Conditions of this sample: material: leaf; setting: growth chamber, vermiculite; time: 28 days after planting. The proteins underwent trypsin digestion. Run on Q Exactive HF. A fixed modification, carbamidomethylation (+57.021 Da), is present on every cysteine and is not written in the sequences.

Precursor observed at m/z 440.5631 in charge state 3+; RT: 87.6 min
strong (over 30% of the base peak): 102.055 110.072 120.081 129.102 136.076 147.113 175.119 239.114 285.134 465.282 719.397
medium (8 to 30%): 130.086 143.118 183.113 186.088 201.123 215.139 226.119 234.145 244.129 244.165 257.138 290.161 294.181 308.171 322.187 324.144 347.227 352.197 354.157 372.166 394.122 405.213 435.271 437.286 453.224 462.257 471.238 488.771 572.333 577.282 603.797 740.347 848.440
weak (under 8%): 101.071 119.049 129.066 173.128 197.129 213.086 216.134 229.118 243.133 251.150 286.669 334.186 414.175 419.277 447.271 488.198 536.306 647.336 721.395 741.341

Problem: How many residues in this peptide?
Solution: Peptide length = 10 residues.

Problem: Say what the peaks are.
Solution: 175.12 (y1 +R), 322.19 (y2 +F), 435.27 (y3 +L), 572.33 (y4 +H), 286.67 (y4++), 719.40 (y5 +F), 848.44 (y6 +E), 488.77 (y7++ +K), 603.80 (y9++ +DD), 229.12 (b2 +LD), 201.12 (a2), 405.21 (KEF internal), 414.18 (EFH internal), 488.20 (DDKE internal), 102.06 (imm(E)), 110.07 (imm(H)), 120.08 (imm(F))

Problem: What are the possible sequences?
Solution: LDDKEFHLFR [near certain, 99%]
Looks chimeric with: HTLIIYDDLSK [z=3] - 147.11 (y1), 234.15 (y2), 239.11 (b2), 347.23 (y3), 352.20 (b3), 462.26 (y4), 465.28 (b4), 577.28 (y5), 740.35 (y6)